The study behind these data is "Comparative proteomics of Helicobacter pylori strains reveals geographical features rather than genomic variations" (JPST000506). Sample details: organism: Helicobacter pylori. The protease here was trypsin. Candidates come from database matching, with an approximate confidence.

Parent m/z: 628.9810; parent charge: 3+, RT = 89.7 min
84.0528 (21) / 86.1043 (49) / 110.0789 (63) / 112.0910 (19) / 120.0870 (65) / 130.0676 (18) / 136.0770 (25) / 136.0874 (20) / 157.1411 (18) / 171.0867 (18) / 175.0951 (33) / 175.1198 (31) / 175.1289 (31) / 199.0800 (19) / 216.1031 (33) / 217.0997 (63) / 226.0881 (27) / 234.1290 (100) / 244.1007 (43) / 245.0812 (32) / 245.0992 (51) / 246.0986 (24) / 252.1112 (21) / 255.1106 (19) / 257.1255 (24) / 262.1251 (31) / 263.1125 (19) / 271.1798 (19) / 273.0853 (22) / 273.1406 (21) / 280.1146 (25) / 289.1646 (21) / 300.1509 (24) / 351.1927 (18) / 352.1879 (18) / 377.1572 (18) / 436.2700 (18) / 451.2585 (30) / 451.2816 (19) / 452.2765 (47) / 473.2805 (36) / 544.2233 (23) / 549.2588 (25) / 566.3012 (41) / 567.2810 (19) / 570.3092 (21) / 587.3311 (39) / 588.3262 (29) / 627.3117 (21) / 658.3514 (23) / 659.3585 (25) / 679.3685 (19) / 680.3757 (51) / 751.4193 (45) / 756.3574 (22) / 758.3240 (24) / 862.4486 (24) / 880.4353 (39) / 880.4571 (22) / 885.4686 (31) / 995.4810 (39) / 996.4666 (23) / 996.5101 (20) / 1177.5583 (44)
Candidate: NEIVNHYENLANALNR picked at isotope +1 - 55%; alternatively NEIVN(deam)HYENLANALNR - 20%; alternatively N(deam)EIVNHYENLANALNR - 10%
Fragment matches (first sequence): y1 +R = 175.1198, y2 +N = 289.1646, y4 +AL = 473.2805, y5 +N = 587.3311, y6 +A = 658.3514, y8 +NL = 885.4686, y10 +YE = 1177.5583, b2 +NE = 244.1007, b5 +IVN = 570.3092, y9-18 = 996.5101, b2-18 = 226.0881, a2 = 216.1031, internal-ANA = 257.1255, internal-NHYE = 544.2233, immonium Y = 136.0770, y5 isotope = 588.3262, y6 isotope = 659.3585